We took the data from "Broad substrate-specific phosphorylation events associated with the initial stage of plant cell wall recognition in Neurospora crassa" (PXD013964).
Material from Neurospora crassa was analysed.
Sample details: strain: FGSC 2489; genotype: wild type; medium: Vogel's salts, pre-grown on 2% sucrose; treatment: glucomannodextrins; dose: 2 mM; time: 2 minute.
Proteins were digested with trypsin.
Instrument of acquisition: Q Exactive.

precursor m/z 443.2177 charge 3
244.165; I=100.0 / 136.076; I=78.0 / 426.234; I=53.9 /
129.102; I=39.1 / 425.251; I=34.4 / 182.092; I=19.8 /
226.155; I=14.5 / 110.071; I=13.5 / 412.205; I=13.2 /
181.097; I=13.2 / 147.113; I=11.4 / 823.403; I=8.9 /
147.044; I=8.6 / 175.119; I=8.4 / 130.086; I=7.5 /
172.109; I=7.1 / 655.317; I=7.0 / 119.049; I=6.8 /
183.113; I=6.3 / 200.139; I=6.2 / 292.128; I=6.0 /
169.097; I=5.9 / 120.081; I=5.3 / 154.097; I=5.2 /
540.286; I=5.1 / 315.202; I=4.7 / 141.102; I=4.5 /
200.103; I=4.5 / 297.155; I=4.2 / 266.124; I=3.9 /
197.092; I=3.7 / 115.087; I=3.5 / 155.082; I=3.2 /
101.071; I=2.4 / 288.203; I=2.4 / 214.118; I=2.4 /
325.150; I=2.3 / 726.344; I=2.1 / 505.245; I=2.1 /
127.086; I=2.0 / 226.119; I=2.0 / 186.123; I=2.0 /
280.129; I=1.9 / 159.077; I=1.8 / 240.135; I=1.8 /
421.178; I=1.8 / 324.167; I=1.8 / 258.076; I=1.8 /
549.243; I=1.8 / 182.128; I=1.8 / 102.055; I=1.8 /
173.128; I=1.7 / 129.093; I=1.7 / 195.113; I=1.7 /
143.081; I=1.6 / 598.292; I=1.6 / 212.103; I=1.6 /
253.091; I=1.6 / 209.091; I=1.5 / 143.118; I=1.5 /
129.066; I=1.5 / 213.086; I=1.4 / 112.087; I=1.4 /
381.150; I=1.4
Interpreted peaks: 147.113 = y1, 540.286 = y4, 655.317 = y5, 726.344 = y6, 823.403 = y7, 412.205 = y7++, 292.128 = b2, 505.245 = b4, 129.102 = y1-H2O, 130.086 = y1-NH3, 381.150 = internal DHQ, 549.243 = internal PADHQ, 101.071 = imm. Q, 110.071 = imm. H, 136.076 = imm. Y
Rank 1: YQVNPADHQQK
How sure: 99%
Close rivals: n/a
Formula: C57H86N18O19 | Mass error: -0.3 ppm | Explained intensity: 35% | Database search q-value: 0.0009